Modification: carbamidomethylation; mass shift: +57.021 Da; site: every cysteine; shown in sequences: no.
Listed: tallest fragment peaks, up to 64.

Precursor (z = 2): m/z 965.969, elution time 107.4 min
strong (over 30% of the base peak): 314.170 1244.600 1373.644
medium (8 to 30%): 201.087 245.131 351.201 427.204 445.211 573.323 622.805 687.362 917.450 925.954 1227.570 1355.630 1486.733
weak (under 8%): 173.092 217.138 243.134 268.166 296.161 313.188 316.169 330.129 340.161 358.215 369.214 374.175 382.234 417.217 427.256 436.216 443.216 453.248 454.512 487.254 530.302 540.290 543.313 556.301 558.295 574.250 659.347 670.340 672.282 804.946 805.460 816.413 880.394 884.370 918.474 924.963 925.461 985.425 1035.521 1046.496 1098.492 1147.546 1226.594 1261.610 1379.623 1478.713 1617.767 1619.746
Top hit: EALMIEPTETENPDTLK
Probability correct: 99%
Formula: C82H135N19O32S
Backbone bonds with an ion: 11 of 16
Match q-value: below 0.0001
Source protein: Probable glycine dehydrogenase (decarboxylating) subunit 2 (gcvPB, O67740)
Location: 416-432
Taxon: Aquifex aeolicus
Order not shown by the fragments: E1-A2, P13-K17
Peak identities: a2 (173.092), b2 (201.087), int LM-CO (217.138), int IE (243.134), int LM (245.131), b3-H2O (296.161), b3 (314.170), int ALM (316.169), int LMI (358.215), int MIE (374.175), a4 (417.217), b4-H2O (427.204), b4 (445.211), a5 (530.302), b5-H2O (540.290), y5-NH3 (556.301), b5 (558.295), y5 (573.323), y11++ (622.805), y6-NH3 (670.340), int PTETEN (672.282), y6 (687.362), y7 (816.413), y8 (917.450), y9 (1046.496), y10 (1147.546), y11-H2O (1226.594), y11-NH3 (1227.570), y11 (1244.600), y12-H2O (1355.630), y12 (1373.644), y13 (1486.733), y14 (1617.767)

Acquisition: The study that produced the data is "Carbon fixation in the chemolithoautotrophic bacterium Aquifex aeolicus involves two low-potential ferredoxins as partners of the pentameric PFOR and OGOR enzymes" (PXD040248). The sample derives from Aquifex aeolicus. Peptides were generated by digestion with trypsin. Spectra were recorded on Q Exactive using HCD fragmentation.